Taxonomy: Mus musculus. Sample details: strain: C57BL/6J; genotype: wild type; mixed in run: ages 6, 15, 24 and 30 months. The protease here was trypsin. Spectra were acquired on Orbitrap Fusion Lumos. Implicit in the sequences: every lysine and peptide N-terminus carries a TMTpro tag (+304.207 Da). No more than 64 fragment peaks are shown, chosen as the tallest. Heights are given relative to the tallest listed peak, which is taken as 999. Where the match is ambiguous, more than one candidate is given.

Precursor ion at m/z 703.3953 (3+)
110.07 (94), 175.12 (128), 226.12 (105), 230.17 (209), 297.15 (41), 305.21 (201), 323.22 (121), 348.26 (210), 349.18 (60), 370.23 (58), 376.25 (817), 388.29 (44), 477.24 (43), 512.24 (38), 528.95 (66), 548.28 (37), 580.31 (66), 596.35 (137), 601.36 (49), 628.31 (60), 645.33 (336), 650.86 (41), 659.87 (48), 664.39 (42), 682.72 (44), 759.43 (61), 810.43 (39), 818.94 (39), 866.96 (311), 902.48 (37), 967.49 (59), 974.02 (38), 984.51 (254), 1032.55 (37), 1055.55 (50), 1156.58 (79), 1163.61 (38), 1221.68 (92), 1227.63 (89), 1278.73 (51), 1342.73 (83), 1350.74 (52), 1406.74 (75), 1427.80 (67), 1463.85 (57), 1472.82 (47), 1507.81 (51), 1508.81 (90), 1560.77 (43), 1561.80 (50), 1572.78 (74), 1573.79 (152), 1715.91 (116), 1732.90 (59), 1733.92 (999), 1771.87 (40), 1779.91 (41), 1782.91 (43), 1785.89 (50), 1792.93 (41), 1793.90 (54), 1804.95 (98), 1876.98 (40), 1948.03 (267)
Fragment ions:
| m/z | ion |
|---|---|
| 175.12 | y1 +R |
| 349.18 | y3 +SS |
| 477.24 | y4 +Q |
| 548.28 | y5 +A |
| 645.33 | y6 +P |
| 1221.68 | y9 +GSK |
| 1507.81 | y12 +GTQ |
| 866.96 | y14^2 +PQ |
| 376.25 | b1 +A |
| 601.36 | b3 +PQ |
| 759.43 | b5 +GT |
| 1463.85 | b9 |
| 628.31 | y6-NH3 |
| 1715.91 | y14-NH3 |
| 348.26 | a1 |
| 297.15 | int(PAQ) |
| 305.21 | tag ion |
| 1508.81 | y12 isotope |
Candidates, best first:
1) APQGTQGSKPAQSSR [near certain, 99%]
Elemental formula: C76[13C]14H152N24[15N]4O29
Monoisotopic mass: 2107.1631 Da
Error: +0.5 ppm
Intensity explained: 39%
Bond coverage: 9 of 14
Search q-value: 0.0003
Source protein: Uncharacterized protein C1orf198 homolog (Q8C3W1)
Residues: 159-173
Organism: Mus musculus
Stretches of unproven order: P2-Q3, G4-T5, G7-K9